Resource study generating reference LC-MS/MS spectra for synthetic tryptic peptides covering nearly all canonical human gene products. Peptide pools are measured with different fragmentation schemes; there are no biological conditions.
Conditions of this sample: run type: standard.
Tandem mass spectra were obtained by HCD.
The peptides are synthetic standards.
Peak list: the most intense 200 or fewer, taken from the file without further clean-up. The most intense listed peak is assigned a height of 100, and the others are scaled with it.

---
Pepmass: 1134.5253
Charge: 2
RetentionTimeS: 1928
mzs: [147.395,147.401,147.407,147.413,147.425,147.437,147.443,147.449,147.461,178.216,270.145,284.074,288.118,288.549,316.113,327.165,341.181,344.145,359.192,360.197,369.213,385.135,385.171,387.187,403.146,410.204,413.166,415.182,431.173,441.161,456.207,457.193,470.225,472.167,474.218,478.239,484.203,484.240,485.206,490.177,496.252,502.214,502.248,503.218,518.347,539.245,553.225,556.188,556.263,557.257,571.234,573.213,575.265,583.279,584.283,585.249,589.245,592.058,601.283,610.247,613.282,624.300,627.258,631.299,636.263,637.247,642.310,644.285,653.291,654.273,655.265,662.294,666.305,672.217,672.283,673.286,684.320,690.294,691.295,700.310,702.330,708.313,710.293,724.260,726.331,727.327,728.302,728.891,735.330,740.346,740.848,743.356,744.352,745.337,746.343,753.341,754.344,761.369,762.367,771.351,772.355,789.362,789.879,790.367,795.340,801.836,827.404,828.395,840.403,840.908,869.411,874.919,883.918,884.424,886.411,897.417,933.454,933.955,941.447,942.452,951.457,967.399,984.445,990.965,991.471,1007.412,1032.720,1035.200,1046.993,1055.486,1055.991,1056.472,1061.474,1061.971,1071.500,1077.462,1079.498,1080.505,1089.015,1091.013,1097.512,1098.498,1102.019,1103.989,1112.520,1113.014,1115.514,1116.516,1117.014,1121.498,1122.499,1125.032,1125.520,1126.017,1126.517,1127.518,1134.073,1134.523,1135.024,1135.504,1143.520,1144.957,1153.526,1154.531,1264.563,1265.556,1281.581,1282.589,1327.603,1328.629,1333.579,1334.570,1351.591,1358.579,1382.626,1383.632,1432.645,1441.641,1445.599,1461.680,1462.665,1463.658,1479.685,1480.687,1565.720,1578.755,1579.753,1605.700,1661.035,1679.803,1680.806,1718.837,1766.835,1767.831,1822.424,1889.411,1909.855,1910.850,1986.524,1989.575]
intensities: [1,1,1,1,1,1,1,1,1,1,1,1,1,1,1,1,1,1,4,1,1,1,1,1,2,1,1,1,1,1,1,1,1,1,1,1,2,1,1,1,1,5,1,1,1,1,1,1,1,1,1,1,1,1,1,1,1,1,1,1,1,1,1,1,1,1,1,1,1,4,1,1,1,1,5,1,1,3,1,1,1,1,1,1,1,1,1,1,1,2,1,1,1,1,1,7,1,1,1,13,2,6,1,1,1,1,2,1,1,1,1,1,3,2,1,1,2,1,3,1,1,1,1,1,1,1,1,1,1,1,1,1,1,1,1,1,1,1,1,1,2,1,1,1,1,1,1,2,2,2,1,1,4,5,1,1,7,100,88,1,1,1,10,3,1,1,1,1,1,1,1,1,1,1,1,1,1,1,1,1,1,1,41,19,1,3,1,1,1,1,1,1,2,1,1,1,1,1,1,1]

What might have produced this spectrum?
SAEDVSTVPTQPDNPFSHPDK [very strong, 99%]

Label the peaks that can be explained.
288.118 -> b3; 316.113 -> int. AED; 327.165 -> int. PTQ; 341.181 -> y3-H2O; 344.145 -> int. EDV; 359.192 -> y3; 360.197 -> y3 13C; 385.135 -> b4-H2O; 403.146 -> b4; 415.182 -> int. AEDV; 474.218 -> a5; 478.239 -> y4-H2O; 484.203 -> b5-H2O; 485.206 -> b5-H2O 13C; 496.252 -> y4; 502.214 -> b5; 503.218 -> b5 13C; 539.245 -> int. PTQPD; 571.234 -> b6-H2O; 583.279 -> y5; 584.283 -> y5 13C; 589.245 -> b6; 653.291 -> int. PTQPDN; 662.294 -> a7; 672.283 -> b7-H2O; 673.286 -> b7-H2O 13C; 690.294 -> b7; 691.295 -> b7 13C; 740.346 -> y13(2+); 740.848 -> y13(2+) 13C; 761.369 -> a8; 762.367 -> a8 13C; 771.351 -> b8-H2O; 772.355 -> b8-H2O 13C; 789.362 -> b8; 789.879 -> y14(2+); 790.367 -> b8 13C; 827.404 -> y7; 840.403 -> y15(2+); 840.908 -> y15(2+) 13C; 874.919 -> y16-H2O(2+); 883.918 -> y16(2+); 884.424 -> y16(2+) 13C; 886.411 -> b9; 933.454 -> y17(2+); 933.955 -> y17(2+) 13C; 941.447 -> y8; 942.452 -> y8 13C; 990.965 -> y18(2+); 991.471 -> y18(2+) 13C; 1055.486 -> y19(2+); 1055.991 -> y19(2+) 13C; 1056.472 -> y9; 1061.474 -> b20(2+); 1061.971 -> b20(2+) 13C; 1091.013 -> y20(2+); 1097.512 -> b11-H2O; 1098.498 -> b11-NH3; 1115.514 -> b11; 1125.520 -> prec-H2O(2+); 1126.017 -> prec-H2O(2+) 13C; 1126.517 -> prec-H2O(2+) 13C2; 1134.523 -> prec(2+); 1135.024 -> prec(2+) 13C; 1153.526 -> y10; 1154.531 -> y10 13C; 1264.563 -> y11-NH3; 1265.556 -> y11-NH3 13C; 1281.581 -> y11; 1282.589 -> y11 13C; 1327.603 -> b13; 1382.626 -> y12; 1383.632 -> y12 13C; 1441.641 -> b14; 1461.680 -> y13-H2O; 1462.665 -> y13-NH3; 1463.658 -> y13-NH3 13C; 1479.685 -> y13; 1480.687 -> y13 13C; 1578.755 -> y14; 1579.753 -> y14 13C; 1679.803 -> y15; 1680.806 -> y15 13C; 1766.835 -> y16; 1767.831 -> y16 13C; 1909.855 -> b18; 1910.850 -> b18 13C

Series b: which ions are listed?
b3, b4, b5, b6, b7, b8, b9, b11, b13, b14, b18 and b20.

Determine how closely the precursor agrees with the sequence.
Expected m/z 1134.5244; deviation +0.8 ppm.